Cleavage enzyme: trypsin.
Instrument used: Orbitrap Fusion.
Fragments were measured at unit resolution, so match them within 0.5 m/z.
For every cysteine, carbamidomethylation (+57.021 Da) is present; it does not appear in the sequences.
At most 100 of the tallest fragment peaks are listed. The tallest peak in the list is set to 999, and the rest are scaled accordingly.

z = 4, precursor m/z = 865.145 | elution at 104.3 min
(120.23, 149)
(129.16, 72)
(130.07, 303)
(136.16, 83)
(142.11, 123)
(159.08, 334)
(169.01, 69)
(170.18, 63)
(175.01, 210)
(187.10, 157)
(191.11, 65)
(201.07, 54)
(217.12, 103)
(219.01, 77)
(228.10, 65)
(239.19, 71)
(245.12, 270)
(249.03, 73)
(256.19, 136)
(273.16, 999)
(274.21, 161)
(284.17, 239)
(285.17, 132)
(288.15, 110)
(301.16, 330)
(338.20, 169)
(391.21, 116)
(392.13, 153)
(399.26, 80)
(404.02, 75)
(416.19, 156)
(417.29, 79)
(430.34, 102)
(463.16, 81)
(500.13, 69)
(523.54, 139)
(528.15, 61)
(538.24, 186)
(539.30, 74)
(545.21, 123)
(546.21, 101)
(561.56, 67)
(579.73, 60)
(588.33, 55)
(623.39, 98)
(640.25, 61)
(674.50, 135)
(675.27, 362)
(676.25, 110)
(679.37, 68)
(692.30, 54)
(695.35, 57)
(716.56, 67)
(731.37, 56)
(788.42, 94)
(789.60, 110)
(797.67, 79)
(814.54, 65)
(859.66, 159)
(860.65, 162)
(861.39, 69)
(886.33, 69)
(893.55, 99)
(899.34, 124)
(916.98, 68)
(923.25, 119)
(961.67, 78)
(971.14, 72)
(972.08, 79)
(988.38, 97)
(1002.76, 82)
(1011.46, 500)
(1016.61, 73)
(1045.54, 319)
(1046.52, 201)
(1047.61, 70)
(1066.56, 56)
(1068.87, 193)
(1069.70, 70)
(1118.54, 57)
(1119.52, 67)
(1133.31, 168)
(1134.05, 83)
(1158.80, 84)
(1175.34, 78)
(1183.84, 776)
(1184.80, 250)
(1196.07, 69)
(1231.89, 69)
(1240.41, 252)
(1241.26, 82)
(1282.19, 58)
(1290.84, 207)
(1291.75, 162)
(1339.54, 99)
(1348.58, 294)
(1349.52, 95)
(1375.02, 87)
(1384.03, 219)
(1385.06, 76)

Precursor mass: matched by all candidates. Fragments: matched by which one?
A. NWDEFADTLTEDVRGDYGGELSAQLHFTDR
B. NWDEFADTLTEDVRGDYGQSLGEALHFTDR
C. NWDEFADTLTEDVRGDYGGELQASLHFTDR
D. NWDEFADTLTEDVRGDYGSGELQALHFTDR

Option B. Matched b and y ions: 26 for A, 34 for B, 27 for C and 28 for D.

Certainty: 99%
Fragment assignments: 175.01 [y1 +R] | 391.21 [y3 +TD] | 538.24 [y4 +F] | 675.27 [y5 +H] | 338.20 [y5++] | 788.42 [y6 +L] | 430.34 [y7++ +A] | 988.38 [y8 +E] | 1045.54 [y9 +G] | 523.54 [y9++] | 623.39 [y11++ +SL] | 961.67 [y17++] | 1011.46 [y18++ +V] | 674.50 [y18+++] | 1068.87 [y19++ +D] | 1133.31 [y20++ +E] | 1183.84 [y21++ +T] | 789.60 [y21+++] | 1240.41 [y22++ +L] | 1290.84 [y23++ +T] | 1348.58 [y24++ +D] | 899.34 [y24+++] | 301.16 [b2 +NW] | 416.19 [b3 +D] | 545.21 [b4 +E] | 692.30 [b5 +F] | 284.17 [b2-NH3] | 528.15 [b4-NH3] | 273.16 [a2] | 120.23 [imm(F)] | 136.16 [imm(Y)] | 159.08 [imm(W)] | 539.30 [y4 isotope] | 676.25 [y5 isotope] | 1046.52 [y9 isotope]